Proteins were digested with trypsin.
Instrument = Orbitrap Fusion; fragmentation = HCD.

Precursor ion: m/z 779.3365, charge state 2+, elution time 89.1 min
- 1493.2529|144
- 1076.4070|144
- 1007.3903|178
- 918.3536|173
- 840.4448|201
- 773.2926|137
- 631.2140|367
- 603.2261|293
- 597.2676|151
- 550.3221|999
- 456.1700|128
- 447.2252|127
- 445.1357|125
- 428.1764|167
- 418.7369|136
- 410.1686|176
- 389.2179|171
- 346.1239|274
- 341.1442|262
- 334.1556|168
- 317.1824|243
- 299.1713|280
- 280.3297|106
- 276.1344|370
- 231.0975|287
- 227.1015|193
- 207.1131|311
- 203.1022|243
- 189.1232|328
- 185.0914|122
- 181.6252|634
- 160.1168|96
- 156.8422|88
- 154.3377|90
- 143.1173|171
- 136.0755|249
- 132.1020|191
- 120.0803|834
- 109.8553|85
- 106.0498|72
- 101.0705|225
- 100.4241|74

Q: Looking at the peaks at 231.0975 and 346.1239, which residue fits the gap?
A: The two peaks differ by 115.0264; this matches aspartate (D), residue mass 115.0269.

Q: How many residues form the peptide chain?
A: Peptide length = 14 residues.

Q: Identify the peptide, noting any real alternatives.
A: TEDPENSYASFQGL
Conf.: firm, 99%

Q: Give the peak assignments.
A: 132.1020 = y1; 189.1232 = y2; 317.1824 = y3; 231.0975 = b2; 346.1239 = b3; 773.2926 = b7; 1007.3903 = b9; 299.1713 = y3-H2O; 447.2252 = y4-NH3; 918.3536 = b8-H2O; 1076.4070 = b10-H2O; 203.1022 = a2; 341.1442 = internal PEN; 428.1764 = internal PENS; 456.1700 = internal DPEN; 101.0705 = immonium Q; 120.0803 = immonium F; 136.0755 = immonium Y

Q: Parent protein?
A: CAX-interacting protein 4 (CXIP4, Q84Y18), residues 52 to 65 (not unique: other genes encoding it, 2).